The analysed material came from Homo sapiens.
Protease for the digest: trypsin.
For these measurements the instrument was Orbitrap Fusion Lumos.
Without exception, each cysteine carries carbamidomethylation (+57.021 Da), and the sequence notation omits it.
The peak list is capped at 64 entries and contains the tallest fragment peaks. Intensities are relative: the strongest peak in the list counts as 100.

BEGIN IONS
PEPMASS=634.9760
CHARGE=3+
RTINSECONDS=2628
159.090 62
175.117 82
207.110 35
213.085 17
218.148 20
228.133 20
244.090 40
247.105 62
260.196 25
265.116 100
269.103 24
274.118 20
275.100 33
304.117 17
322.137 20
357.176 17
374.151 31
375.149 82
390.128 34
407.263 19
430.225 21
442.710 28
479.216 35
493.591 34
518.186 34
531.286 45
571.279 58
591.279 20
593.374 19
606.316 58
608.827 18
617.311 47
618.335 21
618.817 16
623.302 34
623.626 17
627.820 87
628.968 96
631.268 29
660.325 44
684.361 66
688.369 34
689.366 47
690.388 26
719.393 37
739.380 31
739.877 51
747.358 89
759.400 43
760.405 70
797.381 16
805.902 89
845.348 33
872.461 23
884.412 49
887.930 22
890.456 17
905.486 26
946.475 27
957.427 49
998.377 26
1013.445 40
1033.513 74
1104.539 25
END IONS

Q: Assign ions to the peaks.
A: y1 (175.117) | y4 (531.286) | y5 (660.325) | y6 (747.358) | y7 (884.412) | y7 2+ (442.710) | y8 (1013.445) | y9 2+ (571.279) | y10 2+ (627.820) | y11 2+ (684.361) | y13 2+ (805.902) | b7 (890.456) | y10-H2O 2+ (618.817) | y12-H2O 2+ (739.380) | y12-NH3 2+ (739.877) | y13-NH3 2+ (797.381) | b2-H2O (275.100) | b3-H2O (390.128) | b4-H2O (518.186) | b5-H2O (631.268) | a2 (265.116) | parent-H2O 3+ (628.968) | int DQ (244.090) | int DQL (357.176)

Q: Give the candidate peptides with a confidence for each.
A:
  EYDQLLKEHSELQDR | high, 99%

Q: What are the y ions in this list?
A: y1, y4, y5, y6, y7, y8, y9, y10, y11 and y13.